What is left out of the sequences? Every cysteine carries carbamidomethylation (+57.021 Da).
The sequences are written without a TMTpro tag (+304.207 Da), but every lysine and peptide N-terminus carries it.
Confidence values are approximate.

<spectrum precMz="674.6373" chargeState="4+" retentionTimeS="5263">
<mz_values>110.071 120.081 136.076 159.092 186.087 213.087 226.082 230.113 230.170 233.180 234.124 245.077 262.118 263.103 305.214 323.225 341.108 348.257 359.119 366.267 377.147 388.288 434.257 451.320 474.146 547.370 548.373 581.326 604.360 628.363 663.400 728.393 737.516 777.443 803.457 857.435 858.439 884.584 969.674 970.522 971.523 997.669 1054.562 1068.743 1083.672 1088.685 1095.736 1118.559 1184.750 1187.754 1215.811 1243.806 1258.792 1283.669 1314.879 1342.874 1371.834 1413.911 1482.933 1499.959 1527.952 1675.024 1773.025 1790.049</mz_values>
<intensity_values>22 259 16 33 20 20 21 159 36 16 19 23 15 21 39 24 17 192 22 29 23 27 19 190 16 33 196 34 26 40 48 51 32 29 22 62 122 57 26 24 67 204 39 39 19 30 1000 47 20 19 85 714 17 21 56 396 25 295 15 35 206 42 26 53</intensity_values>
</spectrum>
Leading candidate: KFLVFVANFDENDPK
ID confidence: 99%
PTMs: only the fixed ones
Theoretical neutral mass: 2694.5203 Da
Precursor error: -0.1 ppm
Matched intensity: 57%
Bond coverage: 13 of 14
Protein: Rab GDP dissociation inhibitor alpha (Gdi1, P50398)
Neutral mass: 2694.520 Da
Residues the ladder does not order: V4-F5
Fragment annotation: b5 1243.806, b6 1342.874, b7 1413.911, F immonium 120.081, b8 1527.952, b3 997.669, y2 548.373, y1 451.320, a5 1215.811, b2 884.584, a6 1314.879, b10 1790.049, y3 663.400, b9 1675.024, whole tag 305.214, a8 1499.959, b1 737.516, y4 777.443, a3 969.674, b10-NH3 1773.025, internal NFD 377.147, internal DE 245.077, internal DEN 359.119, internal FD 263.103, internal DP 213.087, internal AN 186.087, internal NF-CO 234.124, internal DEN-H2O 341.108, internal DEND 474.146, internal NF 262.118

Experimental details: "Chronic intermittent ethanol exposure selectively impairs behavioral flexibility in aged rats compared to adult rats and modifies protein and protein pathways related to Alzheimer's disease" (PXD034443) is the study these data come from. Organism(s): Rattus norvegicus. The proteins underwent trypsin digestion. Data acquired on Q Exactive HF.